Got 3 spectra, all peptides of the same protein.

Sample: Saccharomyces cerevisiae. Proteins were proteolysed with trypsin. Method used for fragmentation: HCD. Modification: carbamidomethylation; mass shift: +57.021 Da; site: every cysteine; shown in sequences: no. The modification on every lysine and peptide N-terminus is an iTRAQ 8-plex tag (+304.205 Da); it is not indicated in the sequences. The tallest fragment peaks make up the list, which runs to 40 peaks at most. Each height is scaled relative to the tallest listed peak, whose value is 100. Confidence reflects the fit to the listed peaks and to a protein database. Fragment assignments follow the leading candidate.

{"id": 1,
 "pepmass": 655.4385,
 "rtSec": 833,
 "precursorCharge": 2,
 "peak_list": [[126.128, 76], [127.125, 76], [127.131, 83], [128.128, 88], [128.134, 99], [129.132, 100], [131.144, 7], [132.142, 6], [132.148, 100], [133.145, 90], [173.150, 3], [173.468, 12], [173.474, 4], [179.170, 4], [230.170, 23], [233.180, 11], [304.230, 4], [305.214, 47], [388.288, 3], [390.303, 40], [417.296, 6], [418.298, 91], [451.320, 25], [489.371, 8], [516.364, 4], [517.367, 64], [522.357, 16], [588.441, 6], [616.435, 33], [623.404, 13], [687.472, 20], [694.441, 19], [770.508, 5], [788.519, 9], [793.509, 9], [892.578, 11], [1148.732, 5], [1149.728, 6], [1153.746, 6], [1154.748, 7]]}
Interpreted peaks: {"305.214": "tag ion", "390.303": "a1", "418.298": "b1", "451.320": "y1", "489.371": "a2", "517.367": "b2", "522.357": "y2", "588.441": "a3", "616.435": "b3", "623.404": "y3", "687.472": "b4", "694.441": "y4", "770.508": "b5-H2O", "788.519": "b5", "793.509": "y5", "892.578": "y6"}
Interpretation: IVVATAK
Estimated probability: 99%
Competing matches: nothing close

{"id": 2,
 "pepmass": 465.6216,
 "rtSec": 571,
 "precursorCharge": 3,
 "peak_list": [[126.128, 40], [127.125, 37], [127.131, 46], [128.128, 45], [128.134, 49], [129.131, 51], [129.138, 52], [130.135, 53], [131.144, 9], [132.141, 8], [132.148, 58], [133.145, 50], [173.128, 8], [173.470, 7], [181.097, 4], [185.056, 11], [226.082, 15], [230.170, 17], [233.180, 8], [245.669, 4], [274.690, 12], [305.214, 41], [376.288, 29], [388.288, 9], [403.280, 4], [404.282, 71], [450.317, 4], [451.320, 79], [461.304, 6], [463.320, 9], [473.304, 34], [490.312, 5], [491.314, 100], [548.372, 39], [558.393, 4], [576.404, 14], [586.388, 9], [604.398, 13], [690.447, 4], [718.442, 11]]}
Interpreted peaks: {"274.690": "y2++", "305.214": "tag ion", "376.288": "a1", "404.282": "b1", "451.320": "y1", "463.320": "a2", "473.304": "b2-H2O", "491.314": "b2", "548.372": "y2", "576.404": "a3", "586.388": "b3-H2O", "604.398": "b3", "690.447": "a4", "718.442": "b4"}
Interpretation: VSINEPK
Estimated probability: 99%
Competing matches: nothing close

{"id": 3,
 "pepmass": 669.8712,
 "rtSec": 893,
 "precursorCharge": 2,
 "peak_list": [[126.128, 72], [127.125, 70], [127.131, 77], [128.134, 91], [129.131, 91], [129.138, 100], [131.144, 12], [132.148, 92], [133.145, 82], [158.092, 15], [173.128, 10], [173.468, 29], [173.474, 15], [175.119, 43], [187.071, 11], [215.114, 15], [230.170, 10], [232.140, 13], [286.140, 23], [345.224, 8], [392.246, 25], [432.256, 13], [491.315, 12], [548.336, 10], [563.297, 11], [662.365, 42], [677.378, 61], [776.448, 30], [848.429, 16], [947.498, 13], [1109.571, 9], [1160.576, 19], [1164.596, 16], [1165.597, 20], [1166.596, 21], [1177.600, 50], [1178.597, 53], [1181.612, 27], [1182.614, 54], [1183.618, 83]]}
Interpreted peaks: {"158.092": "y1-NH3", "175.119": "y1", "215.114": "y2-NH3", "232.140": "y2", "286.140": "int VGE", "345.224": "y3", "392.246": "b1", "432.256": "y4", "491.315": "b2", "548.336": "b3", "563.297": "y5", "662.365": "y6", "677.378": "b4", "776.448": "b5", "848.429": "y8", "947.498": "y9"}
Interpretation: SVGEVMSIGR
Estimated probability: 98%
Competing matches: nothing close

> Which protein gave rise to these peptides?
Multifunctional protein URA2 (URA2, P07259).